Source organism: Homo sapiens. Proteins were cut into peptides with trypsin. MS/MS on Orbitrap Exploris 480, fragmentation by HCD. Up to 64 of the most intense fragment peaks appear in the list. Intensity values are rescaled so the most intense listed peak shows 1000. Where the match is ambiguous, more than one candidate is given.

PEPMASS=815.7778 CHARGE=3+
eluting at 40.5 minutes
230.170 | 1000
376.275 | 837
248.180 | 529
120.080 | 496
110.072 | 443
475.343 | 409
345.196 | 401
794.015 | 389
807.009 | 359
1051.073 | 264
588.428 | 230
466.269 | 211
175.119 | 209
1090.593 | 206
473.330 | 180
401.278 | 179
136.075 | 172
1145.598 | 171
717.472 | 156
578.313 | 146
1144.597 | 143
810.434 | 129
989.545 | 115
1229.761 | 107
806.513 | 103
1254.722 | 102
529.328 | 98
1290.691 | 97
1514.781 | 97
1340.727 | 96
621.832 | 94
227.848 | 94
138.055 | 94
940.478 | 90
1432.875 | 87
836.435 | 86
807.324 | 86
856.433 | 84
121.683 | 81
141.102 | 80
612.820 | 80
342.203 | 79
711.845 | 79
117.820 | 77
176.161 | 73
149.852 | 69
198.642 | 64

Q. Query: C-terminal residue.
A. Arginine (R).

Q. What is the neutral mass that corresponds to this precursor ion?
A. It is 2444.312 Da, since (m/z − 1.00728) × 3 gives that value.

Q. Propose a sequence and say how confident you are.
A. (tmt)-N(deam)NK(tmt)DSHSLTTNIMEILR
Probability correct: 98%

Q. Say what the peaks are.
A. 175.12 [y1] | 989.55 [y8] | 1090.59 [y9] | 1290.69 [y11] | 1514.78 [y13] | 1051.07 [y16^2+] | 345.20 [b1] | 466.27 [b4^2+] | 578.31 [b6^2+] | 621.83 [b7^2+] | 836.44 [b11^2+] | 612.82 [b7-H2O^2+] | 110.07 [imm. H] | 230.17 [cleaved tag]

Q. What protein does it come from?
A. Fibrinogen alpha chain (FGA, P02671), residues 98 to 114.

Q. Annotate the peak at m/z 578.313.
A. The annotation at m/z 578.313 is b6^2+, which stands for the first 6 residues (NNKDSH), charge 2+.

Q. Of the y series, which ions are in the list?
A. y1, y8, y9, y11, y13 and y16.